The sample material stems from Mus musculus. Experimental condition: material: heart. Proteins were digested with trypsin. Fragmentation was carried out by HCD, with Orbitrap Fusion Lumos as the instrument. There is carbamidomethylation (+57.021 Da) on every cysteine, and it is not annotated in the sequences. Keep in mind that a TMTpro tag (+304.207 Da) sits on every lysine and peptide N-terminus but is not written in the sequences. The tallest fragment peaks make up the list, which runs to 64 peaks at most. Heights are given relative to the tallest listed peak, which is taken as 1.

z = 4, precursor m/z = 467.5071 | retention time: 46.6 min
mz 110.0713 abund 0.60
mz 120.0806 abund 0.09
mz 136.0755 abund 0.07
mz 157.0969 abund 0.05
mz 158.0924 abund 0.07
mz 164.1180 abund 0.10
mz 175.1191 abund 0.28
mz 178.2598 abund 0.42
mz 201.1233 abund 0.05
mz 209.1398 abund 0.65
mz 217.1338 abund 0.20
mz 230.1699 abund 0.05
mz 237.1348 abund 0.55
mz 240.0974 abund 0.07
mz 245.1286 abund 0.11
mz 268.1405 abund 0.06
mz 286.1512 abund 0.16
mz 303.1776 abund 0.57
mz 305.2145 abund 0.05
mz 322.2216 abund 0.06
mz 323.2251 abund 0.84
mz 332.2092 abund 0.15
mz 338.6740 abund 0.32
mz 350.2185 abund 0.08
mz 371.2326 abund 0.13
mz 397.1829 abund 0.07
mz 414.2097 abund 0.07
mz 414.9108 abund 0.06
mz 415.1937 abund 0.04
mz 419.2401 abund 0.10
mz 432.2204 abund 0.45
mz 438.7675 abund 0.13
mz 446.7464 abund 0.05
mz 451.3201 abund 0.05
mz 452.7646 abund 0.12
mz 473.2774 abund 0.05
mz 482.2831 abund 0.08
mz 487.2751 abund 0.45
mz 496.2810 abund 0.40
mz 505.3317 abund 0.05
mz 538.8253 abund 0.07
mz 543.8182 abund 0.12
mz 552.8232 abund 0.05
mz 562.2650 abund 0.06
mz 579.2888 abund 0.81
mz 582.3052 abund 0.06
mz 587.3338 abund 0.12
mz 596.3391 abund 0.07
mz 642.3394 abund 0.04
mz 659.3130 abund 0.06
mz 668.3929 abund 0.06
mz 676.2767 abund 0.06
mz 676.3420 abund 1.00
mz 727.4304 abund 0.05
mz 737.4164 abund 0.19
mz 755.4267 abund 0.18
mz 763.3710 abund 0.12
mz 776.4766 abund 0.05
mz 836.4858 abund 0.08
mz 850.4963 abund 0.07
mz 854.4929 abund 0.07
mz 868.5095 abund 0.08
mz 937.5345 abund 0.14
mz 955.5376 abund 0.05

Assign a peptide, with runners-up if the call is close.
HVISYSLSPFEQR (prob. 99%)

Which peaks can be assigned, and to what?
{"676.34": "y5", "579.29": "y4", "110.07": "immonium H", "303.18": "y2", "432.22": "y3", "487.28": "b6-18^2+", "496.28": "b6^2+", "338.67": "y5^2+", "175.12": "y1", "217.13": "int(PF-28)", "286.15": "y2-17", "371.23": "b4^2+", "452.76": "b5^2+", "587.33": "b8-18^2+", "763.37": "y6", "543.82": "b7-18^2+", "245.13": "int(PF)", "120.08": "immonium F", "414.21": "y3-18", "596.34": "b8^2+", "136.08": "immonium Y", "158.09": "y1-17", "659.31": "y5-17", "562.27": "y4-17", "305.21": "cleaved tag", "552.82": "b7^2+", "201.12": "int(IS)", "415.19": "y3-17"}

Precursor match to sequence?
Compared with the calculated m/z (467.5063), the error amounts to +1.7 ppm.

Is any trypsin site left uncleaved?
None present.